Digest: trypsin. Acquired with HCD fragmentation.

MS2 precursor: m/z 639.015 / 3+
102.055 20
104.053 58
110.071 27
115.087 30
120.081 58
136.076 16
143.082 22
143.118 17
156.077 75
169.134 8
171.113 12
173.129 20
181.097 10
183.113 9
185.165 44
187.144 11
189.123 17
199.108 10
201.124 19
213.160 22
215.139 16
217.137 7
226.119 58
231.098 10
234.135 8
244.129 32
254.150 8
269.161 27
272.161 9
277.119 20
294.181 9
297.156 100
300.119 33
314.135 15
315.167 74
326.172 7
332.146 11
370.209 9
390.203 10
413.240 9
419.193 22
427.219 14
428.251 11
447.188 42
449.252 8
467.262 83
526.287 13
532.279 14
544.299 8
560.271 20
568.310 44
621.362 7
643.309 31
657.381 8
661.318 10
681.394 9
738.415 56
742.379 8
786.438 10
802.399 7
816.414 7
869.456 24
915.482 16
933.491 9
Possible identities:
  VLTETIFELMGITPTLH 0.99
Molecular formula: C88H143N19O26S
Matched intensity: 55%
Bonds covered: 12 of 16
Neutral mass: 1914.023 Da
Peptide ends: one end was not made by the enzyme
Stretches of unproven order: V1-L2, T3-T5, F7-E8
Annotation:
ion	m/z
imm. E	102.06
imm. M	104.05
imm. H	110.07
imm. F	120.08
GI-CO internal	143.12
y1	156.08
GI internal	171.11
TP-H2O internal	181.10
a2	185.17
LT-CO internal	187.14
TP internal	199.11
b2	213.16
LT internal	215.14
TE internal	231.10
y4^2	234.14
GIT-H2O internal	254.15
y2	269.16
GIT internal	272.16
FE internal	277.12
TET-H2O internal	314.14
TET internal	332.15
y3	370.21
IFE internal	390.20
ITPT internal	413.24
y4-H2O	449.25
y4	467.26
b5-H2O	526.29
b5	544.30
y5	568.31
b6	657.38
y6	681.39
y7	738.42
b7-H2O	786.44
y8	869.46
b8-H2O	915.48
b8	933.49